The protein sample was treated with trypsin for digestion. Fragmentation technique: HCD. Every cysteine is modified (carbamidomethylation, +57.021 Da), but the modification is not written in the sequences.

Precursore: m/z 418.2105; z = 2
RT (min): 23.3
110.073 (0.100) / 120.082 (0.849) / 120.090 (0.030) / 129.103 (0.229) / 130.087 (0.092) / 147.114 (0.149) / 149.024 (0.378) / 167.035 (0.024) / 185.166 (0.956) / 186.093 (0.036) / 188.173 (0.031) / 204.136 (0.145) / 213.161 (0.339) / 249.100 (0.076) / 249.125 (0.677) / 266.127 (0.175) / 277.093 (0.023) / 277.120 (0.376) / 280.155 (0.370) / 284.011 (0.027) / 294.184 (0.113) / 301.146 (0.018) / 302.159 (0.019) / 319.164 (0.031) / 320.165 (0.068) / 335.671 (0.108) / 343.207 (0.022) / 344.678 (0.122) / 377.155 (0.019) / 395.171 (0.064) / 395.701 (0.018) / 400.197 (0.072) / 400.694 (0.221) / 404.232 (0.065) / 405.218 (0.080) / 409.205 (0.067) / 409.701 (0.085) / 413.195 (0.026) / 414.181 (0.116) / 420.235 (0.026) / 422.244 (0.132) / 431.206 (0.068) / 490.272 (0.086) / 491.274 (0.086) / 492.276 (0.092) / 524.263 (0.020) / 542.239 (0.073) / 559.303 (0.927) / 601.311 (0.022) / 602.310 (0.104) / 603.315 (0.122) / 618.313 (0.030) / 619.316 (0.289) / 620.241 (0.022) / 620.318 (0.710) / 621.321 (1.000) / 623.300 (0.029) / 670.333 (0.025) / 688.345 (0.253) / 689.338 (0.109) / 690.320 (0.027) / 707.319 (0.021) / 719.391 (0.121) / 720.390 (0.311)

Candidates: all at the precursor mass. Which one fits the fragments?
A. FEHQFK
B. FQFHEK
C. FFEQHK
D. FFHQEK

Final answer: A, FEHQFK.

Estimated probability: 98%
Identified fragments: y1 at 147.11, y2 at 294.18, y3 at 422.24, y4 at 559.30, y4(2+) at 280.16, y5 at 688.35, y5(2+) at 344.68, b2 at 277.12, b3 at 414.18, b4 at 542.24, y1-H2O at 129.10, y1-NH3 at 130.09, y3-H2O at 404.23, y3-NH3 at 405.22, y5-H2O at 670.33, y5-H2O(2+) at 335.67, a2 at 249.13, p-H2O(2+) at 409.21, p-NH3(2+) at 409.70, internal HQ at 266.13, internal EHQ at 395.17, internal HQF at 413.20, imm H at 110.07, imm F at 120.08